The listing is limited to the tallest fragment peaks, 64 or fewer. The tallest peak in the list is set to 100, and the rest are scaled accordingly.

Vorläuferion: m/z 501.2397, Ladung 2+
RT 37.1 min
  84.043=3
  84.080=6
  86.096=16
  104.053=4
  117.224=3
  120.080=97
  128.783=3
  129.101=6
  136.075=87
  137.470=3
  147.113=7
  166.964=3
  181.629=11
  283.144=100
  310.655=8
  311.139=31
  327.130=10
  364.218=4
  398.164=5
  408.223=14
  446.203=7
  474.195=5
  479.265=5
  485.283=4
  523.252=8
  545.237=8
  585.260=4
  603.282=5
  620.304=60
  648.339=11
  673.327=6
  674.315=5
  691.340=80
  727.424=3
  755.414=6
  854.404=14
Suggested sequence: FYAPDNFK
How sure: near certain
Could also be: nothing close
Molecular formula: C49H64N10O13
Calculated mass: 1000.4654 Da
Precursor mass error: -0.6 ppm
Intensity explained: 85%
Bonds covered: 6 of 7
Residues the ladder does not order: N6-F7
Annotated peaks:
m/z 147.11: y1 +K
m/z 408.22: y3 +NF
m/z 523.25: y4 +D
m/z 620.30: y5 +P
m/z 310.66: y5(2+)
m/z 691.34: y6 +A
m/z 854.40: y7 +Y
m/z 311.14: b2 +FY
m/z 129.10: y1-18
m/z 603.28: y5-17
m/z 673.33: y6-18
m/z 674.32: y6-17
m/z 283.14: a2
m/z 327.13: int(PDN)
m/z 398.16: int(APDN)
m/z 474.20: int(PDNF)
m/z 84.08: immonium K-17
m/z 120.08: immonium F
m/z 136.08: immonium Y

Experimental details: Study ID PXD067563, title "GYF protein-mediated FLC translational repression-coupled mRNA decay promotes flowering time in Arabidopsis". Organism(s): Arabidopsis thaliana. Recorded for this sample: material: seedlings; time: 1 week old; genotype: wild type; treatment: GFP-Trap pull-down; extract: GFP-Trap immunoprecipitate, on-bead digest. Enzymatic digestion was performed using trypsin. Run on Orbitrap Eclipse, fragmented with HCD.